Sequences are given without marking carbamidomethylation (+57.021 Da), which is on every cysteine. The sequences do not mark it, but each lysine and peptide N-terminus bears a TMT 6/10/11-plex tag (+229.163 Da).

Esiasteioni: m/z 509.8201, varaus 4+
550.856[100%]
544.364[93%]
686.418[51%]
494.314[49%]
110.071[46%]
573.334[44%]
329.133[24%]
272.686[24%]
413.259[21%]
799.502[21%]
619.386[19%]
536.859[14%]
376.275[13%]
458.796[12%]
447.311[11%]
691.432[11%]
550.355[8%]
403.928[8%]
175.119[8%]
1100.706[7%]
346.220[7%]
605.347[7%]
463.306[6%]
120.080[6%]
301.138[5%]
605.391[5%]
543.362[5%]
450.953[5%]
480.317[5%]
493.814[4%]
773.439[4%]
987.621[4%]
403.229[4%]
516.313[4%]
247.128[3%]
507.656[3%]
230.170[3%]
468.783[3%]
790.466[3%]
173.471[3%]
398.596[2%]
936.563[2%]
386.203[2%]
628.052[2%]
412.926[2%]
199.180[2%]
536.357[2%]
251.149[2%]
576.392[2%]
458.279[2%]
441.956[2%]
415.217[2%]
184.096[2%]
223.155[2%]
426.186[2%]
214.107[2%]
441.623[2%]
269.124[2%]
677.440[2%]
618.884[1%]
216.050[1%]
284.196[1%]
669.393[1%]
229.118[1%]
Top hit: KTVEALHLLGIVER
Confidence in the match: confident
Also possible: nothing close
PTMs: only the fixed ones
Molecular formula: C87[13C]8H164N22[15N]2O24
Calculated mass: 2035.2559 Da
Precursor mass error: -2.3 ppm
Matched intensity: 58%
Bond coverage: 9 of 13
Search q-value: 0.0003
From protein: Putative mRNA decapping protein (CTHT_0038110, G0S8A3)
Taxon: Chaetomium thermophilum
Annotated peaks: 175.119 y1+, 403.229 y3+, 516.313 y4+, 573.334 y5+, 686.418 y6+, 799.502 y7+, 936.563 y8+, 468.783 y8++, 458.796 b4++, 987.621 b5+, 494.314 b5++, 1100.706 b6+, 550.856 b6++, 619.386 b7++, 413.259 b7+++, 450.953 b8+++, 507.656 b10+++, 386.203 y3-NH3+, 669.393 y6-NH3+, 223.155 internal-LH-CO, 229.118 internal-VE, 251.149 internal-LH, 284.196 internal-LLG, 110.071 H immonium, 230.170 intact tag

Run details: The sample was taken from Thermochaetoides thermophila. Experimental condition: strain: CGMCC 3.17990; material: mycelium; medium: CCM medium; time: 3 days growth; temperature: 30, 50 and 55 °C mixed in one TMT set; fraction: 4. Peptides were produced with trypsin as the protease. Data were collected with HCD fragmentation on Q Exactive Plus.